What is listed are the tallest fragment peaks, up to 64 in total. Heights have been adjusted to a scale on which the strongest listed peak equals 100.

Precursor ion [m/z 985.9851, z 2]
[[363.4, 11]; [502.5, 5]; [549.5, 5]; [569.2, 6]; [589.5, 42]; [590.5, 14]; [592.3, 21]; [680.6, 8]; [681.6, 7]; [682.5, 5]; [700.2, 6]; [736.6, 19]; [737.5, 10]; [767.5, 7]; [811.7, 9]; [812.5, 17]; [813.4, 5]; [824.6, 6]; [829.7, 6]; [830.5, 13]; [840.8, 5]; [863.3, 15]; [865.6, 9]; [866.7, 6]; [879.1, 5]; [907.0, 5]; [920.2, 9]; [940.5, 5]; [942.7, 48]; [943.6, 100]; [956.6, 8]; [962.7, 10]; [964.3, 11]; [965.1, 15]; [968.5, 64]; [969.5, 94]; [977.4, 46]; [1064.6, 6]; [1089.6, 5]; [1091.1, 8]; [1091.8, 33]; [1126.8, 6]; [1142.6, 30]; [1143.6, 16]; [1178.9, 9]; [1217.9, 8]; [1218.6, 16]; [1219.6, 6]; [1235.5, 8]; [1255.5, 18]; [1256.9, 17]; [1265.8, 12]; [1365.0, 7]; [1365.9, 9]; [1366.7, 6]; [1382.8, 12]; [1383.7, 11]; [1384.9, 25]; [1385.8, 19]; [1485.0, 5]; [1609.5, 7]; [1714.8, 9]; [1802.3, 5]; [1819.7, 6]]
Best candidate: QETEVELYNEFPEPIK[+6.0201]
Confidence: good, 90%
Molecular formula: C83[13C]6H133N19O31 | Calculated monoisotopic mass: 1969.9616 Da | Share of listed intensity explained: 38% | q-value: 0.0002
Annotation: y_3 +PIK[+6.0201] = 363.4, y_5 +PE = 589.5, y_6 +F = 736.6, y_7 +E = 865.6, y_9 +YN = 1142.6, y_10 +L = 1255.5, y_11 +E = 1384.9, b_7 = 829.7, b_10 +YNE = 1235.5, b_11 +F = 1382.8, y_8-NH3 = 962.7, b_7-H2O = 811.7, b_7-NH3 = 812.5, b_9-NH3 = 1089.6, b_10-NH3 = 1218.6, b_11-NH3 = 1365.9, precursor-H2O++ = 977.4, y_5 isotope = 590.5, y_6 isotope = 737.5, b_7-NH3 isotope = 813.4, y_7 isotope = 866.7, y_9 isotope = 1143.6, b_10-NH3 isotope = 1219.6, b_11 isotope = 1383.7, y_11 isotope = 1385.8

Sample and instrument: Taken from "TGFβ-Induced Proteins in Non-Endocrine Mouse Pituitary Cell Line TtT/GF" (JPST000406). Organism of origin: Mus musculus. Experimental condition: strain: TtT/GF; material: cultured cells; silac mix: vehicle (light) and TGFβ (heavy); fraction: fraction 2. Digested with trypsin. The data come from LTQ Orbitrap. Fragments were measured at unit resolution, so match them within 0.5 m/z.